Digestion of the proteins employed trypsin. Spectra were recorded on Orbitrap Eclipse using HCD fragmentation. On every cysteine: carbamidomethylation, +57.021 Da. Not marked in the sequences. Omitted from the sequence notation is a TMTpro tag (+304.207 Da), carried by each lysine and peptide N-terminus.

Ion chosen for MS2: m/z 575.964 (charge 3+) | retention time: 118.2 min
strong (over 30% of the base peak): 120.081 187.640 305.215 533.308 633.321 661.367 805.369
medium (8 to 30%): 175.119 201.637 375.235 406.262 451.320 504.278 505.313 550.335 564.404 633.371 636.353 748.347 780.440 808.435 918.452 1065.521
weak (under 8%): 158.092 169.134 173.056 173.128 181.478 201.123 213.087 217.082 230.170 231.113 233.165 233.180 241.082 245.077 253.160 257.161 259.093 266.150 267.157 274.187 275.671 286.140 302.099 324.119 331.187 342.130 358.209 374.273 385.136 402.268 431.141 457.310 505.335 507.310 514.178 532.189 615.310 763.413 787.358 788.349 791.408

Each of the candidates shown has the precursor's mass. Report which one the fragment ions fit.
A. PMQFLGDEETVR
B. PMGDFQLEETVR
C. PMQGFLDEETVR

A = PMQFLGDEETVR.

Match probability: 0.99
Identified fragments:
imm(F)	120.081
y1-NH3	158.092
int(GD)	173.056
int(TV-CO)	173.128
y1	175.119
int(TV)	201.123
int(DE-CO)	217.082
int(EE-H2O)	241.082
int(DE)	245.077
y2-NH3	257.161
int(EE)	259.093
y2	274.187
int(LGD)	286.140
int(GDE)	302.099
tag ion	305.215
y3-NH3	358.209
a1	374.273
y3	375.235
b1	402.268
int(GDEE)	431.141
y4	504.278
a2	505.313
b2	533.308
y5-H2O	615.310
y5	633.321
a3	633.371
b3	661.367
y6	748.347
a4	780.440
y7-H2O	787.358
y7-NH3	788.349
b4-NH3	791.408
y7	805.369
b4	808.435
y8	918.452
y9	1065.521